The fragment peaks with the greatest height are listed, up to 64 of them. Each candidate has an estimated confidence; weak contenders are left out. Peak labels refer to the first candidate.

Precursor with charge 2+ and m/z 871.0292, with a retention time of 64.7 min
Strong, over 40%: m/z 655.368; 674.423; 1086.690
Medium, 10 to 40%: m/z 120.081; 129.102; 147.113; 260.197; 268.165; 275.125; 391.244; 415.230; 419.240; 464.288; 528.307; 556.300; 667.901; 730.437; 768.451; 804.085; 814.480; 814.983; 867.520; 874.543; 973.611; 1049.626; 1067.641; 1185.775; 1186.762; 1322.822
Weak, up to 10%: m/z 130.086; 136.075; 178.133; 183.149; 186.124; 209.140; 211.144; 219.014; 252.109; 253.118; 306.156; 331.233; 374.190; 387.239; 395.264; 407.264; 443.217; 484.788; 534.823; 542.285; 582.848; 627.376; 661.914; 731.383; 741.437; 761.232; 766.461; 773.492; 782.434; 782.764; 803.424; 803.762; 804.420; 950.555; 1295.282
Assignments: 147.113 = y1 +K, 260.197 = y2 +L, 407.264 = y3 +F, 464.288 = y4 +G, 674.423 = y6 +PL, 773.492 = y7 +V, 874.543 = y8 +T, 973.611 = y9 +V, 1086.690 = y10 +I, 1185.775 = y11 +V, 1322.822 = y12 +H, 661.914 = y12++, 730.437 = y13++ +H, 814.480 = y15++ +PA, 211.144 = b2 +LP, 419.240 = b4 +AH, 556.300 = b5 +H, 655.368 = b6 +V, 768.451 = b7 +I, 867.520 = b8 +V, 484.788 = b9++ +T, 1067.641 = b10 +V, 582.848 = b11++ +P, 667.901 = b13++ +LG, 741.437 = b14++ +F, 129.102 = y1-H2O, 130.086 = y1-NH3, 950.555 = b9-H2O, 1049.626 = b10-H2O, 183.149 = a2, 391.244 = a4, 528.307 = a5, 627.376 = a6, 268.165 = int. PLG, 275.125 = int. HH, 306.156 = int. PAH, 443.217 = int. PAHH, 542.285 = int. PAHHV, 120.081 = imm F, 814.983 = y15++ M+1
Proposed sequence: LPAHHVIVTVPLGFLK (99%)
Mods: none; Theoretical neutral mass: 1740.0450 Da; Bonds covered: 15 of 15; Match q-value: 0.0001; Protein: Peroxisomal N(1)-acetyl-spermine/spermidine oxidase (Paox, Q8C0L6); Organism: Mus musculus

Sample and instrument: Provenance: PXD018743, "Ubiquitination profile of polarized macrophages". The sample analysed here came from Mus musculus. Experimental condition: material: macrophages; treatment: interleukin-4; extract: K-ε-GG ubiquitin remnant peptide enrichment. Digested with trypsin. Spectra were acquired by HCD fragmentation; the instrument was Q Exactive.